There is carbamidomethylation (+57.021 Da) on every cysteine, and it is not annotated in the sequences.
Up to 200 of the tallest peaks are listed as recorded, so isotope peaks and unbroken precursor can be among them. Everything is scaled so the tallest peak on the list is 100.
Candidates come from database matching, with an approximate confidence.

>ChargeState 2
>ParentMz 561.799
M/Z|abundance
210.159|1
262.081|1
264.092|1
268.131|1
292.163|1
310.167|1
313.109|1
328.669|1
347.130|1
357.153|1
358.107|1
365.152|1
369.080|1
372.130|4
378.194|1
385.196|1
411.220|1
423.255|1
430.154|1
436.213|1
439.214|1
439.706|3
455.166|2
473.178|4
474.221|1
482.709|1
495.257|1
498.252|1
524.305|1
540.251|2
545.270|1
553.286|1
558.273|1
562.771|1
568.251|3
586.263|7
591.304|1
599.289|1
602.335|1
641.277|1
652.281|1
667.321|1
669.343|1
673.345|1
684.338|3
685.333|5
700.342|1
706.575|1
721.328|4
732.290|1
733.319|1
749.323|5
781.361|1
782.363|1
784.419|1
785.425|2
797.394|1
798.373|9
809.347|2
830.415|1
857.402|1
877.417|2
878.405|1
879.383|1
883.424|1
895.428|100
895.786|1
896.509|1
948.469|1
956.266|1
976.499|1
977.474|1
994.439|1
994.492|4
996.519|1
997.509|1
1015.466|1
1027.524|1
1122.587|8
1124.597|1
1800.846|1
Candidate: KVPNCTLYK
Certainty: very high, 99%
Modified residues: only the fixed ones; Calculated monoisotopic mass: 1121.5903 Da; Matched intensity: 73%; Cleavages seen: 7 of 8; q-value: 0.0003; Precursor neutral mass: 1121.583 Da; Order taken from the database: L7-Y8
Peak assignments: 423.255 y3, 524.305 y4, 684.338 y5, 798.373 y6, 895.428 y7, 994.492 y8, 599.289 b5, 700.342 b6, 976.499 b8, 292.163 y2-H2O, 781.361 y6-NH3, 877.417 y7-H2O, 878.405 y7-NH3, 439.214 y7-H2O++, 439.706 y7-NH3++, 977.474 y8-NH3, 210.159 b2-H2O, 553.286 precursor-NH3++, 1122.587 precursor, 372.130 internal-PNC, 473.178 internal-PNCT, 586.263 internal-PNCTL, 749.323 internal-PNCTLY

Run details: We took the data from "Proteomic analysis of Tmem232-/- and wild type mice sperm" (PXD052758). The specimen is from Mus musculus. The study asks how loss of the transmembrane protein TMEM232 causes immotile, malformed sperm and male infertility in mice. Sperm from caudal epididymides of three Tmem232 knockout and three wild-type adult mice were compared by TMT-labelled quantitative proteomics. Conditions of this sample: material: sperm from caudal epididymis; time: 8 weeks old; multiplexed genotypes: Tmem232 knockout and wild type. For digestion, trypsin was used. Acquired on timsTOF Pro. Fragment m/z values are singly charged equivalents where a charge could be assigned, and as recorded otherwise.